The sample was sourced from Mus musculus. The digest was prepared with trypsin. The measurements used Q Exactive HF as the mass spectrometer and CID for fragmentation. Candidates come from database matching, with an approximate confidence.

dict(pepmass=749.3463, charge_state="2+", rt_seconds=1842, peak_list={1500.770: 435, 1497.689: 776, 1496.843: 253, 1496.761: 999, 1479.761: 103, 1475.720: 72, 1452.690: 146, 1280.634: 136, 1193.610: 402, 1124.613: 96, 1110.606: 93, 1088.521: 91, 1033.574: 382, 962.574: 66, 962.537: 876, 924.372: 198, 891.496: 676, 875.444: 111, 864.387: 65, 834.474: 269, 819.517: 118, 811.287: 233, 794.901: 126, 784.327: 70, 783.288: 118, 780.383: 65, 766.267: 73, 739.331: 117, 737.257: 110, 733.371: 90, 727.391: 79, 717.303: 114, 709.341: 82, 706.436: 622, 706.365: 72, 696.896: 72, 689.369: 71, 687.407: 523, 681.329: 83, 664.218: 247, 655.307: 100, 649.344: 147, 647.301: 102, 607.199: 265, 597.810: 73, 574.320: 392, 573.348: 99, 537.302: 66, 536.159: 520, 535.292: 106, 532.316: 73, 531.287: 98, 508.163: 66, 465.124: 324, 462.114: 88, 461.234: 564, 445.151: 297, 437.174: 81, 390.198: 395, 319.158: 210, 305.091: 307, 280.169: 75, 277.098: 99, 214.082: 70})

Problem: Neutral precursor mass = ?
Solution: 1496.678 Da, found by subtracting 1.00728 from the m/z and multiplying the difference by 2.

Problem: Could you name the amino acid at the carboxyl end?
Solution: The residue is lysine (K).

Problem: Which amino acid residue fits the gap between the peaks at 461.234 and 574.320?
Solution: The difference is 113.086, which corresponds to leucine or isoleucine (L/I), residue mass 113.084.

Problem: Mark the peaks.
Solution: 319.158: y3 +DGK, 390.198: y4 +A, 461.234: y5 +A, 574.320: y6 +L, 687.407: y7 +L, 834.474: y8 +F, 891.496: y9 +G, 962.537: y10 +A, 1033.574: y11 +A, 1193.610: y12 +C(cam), 1280.634: y13 +S, 305.091: b2 +(cam)-C(cam)S, 465.124: b3 +C(cam), 536.159: b4 +A, 607.199: b5 +A, 664.218: b6 +G, 811.287: b7 +F, 924.372: b8 +L, 277.098: a2, 508.163: a4, 783.288: a7, 1497.689: parent

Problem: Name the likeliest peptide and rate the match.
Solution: (cam)-C(cam)SC(cam)AAGFLLAADGK [0.90]

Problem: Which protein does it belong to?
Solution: Fibulin-2 (Fbln2, P37889), residues 963 to 976.

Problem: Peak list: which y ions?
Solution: y3, y4, y5, y6, y7, y8, y9, y10, y11, y12 and y13.